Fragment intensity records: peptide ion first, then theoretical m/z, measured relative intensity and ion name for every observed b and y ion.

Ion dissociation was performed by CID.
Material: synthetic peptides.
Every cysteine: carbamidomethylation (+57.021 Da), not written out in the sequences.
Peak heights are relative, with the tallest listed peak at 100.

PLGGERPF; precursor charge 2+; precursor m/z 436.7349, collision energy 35
166.086 1 y1+
211.144 19 b2+
263.139 3 y2+
268.166 3 b3+
354.195 2 b7++
388.208 2 y7++
419.240 8 y3+
548.283 2 y4+
605.304 5 y5+
610.331 3 b6+
662.326 100 y6+
775.410 13 y7+

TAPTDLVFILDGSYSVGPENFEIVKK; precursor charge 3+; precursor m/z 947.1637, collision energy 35
580.819 17 y10++
827.428 33 y15++
884.941 50 y16++
998.025 17 y18++
1071.609 100 b10+
1121.094 50 y20++
1177.636 17 y21++
1235.149 25 y22++
1285.673 17 y23++
1334.199 100 y24++

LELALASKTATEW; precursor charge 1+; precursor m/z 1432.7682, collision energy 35
427.255 3 b4+
540.339 4 b5+
607.272 1 y5+
611.376 13 b6+
698.408 10 b7+
735.367 13 y6+
822.399 24 y7+
826.503 14 b8+
893.436 14 y8+
927.551 40 b9+
998.588 33 b10+
1006.520 9 y9+
1077.557 6 y10+
1099.636 29 b11+
1190.642 17 y11+
1228.678 100 b12+
1319.684 2 y12+

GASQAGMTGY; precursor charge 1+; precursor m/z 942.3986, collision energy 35
340.150 9 y3+
344.156 2 b4+
415.194 16 b5+
471.191 15 y4+
472.215 16 b6+
528.212 18 y5+
599.249 55 y6+
603.255 73 b7+
704.303 100 b8+
727.308 25 y7+
761.325 65 b9+
814.340 55 y8+

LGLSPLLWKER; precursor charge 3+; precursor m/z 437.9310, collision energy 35
171.113 8 b2+
284.197 3 b3+
371.229 1 b4+
432.257 6 y3+
471.282 18 y7++
514.798 34 y8++
571.340 100 y9++
599.851 64 y10++

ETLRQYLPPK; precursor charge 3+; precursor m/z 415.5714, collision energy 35
147.113 1 y1+
171.113 6 y3++
227.655 4 y4++
244.166 2 y2+
309.186 3 y5++
341.218 100 y3+
373.216 38 y6++
396.206 2 b6++
451.266 9 y7++
452.748 5 b7++
454.302 30 y4+
500.283 3 b4+
501.274 2 b8++
507.808 3 y8++
617.366 6 y5+
745.424 1 y6+